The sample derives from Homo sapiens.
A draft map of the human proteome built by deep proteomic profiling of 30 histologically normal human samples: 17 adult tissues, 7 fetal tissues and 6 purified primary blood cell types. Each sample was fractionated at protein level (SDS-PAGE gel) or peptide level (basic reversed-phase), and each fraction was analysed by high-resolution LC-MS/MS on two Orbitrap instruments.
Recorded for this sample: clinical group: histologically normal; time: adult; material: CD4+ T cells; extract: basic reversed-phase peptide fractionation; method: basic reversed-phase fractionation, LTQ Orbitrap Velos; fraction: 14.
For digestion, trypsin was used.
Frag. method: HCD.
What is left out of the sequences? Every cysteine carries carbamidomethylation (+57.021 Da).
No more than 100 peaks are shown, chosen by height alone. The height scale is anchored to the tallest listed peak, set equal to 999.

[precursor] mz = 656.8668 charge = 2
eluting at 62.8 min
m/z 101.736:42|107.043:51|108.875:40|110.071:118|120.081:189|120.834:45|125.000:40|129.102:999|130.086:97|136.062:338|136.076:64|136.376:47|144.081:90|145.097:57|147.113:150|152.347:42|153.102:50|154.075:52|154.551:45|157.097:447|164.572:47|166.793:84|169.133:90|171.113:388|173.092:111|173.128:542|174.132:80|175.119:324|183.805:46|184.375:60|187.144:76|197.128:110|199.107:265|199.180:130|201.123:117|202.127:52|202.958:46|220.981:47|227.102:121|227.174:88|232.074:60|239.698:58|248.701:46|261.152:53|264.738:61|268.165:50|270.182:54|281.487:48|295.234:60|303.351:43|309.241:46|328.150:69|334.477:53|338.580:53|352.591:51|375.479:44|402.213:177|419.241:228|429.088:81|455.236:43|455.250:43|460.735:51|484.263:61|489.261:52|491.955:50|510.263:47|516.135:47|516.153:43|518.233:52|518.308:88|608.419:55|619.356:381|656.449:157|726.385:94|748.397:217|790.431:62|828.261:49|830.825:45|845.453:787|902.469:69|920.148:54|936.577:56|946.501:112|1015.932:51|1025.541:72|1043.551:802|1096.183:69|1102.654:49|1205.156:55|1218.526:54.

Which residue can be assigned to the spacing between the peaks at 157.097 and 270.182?
Observed 113.085, residue mass 113.084, matched to leucine or isoleucine (L/I).

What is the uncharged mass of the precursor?
Computed: 1311.719 Da. Method: (m/z − 1.00728) × 2.

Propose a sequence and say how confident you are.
{"(carb)-ILPTPETVPFR": "99%"}

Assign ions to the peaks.
129.102: a1, 1043.551: y9, 845.453: y7, 173.128: int TV-CO, 157.097: b1, 171.113: int PT-CO, 619.356: y5, 175.119: y1, 199.107: int PT, 419.241: y3, 748.397: y6, 120.081: imm. F, 402.213: y3-NH3, 227.102: int PE, 201.123: int TV, 946.501: y8, 197.128: int VP, 169.133: int VP-CO, 518.308: y4, 174.132: int TV-CO iso1, 1025.541: y9-H2O, 328.150: int TPE, 270.182: b2

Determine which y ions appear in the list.
y1, y3, y4, y5, y6, y7, y8 and y9.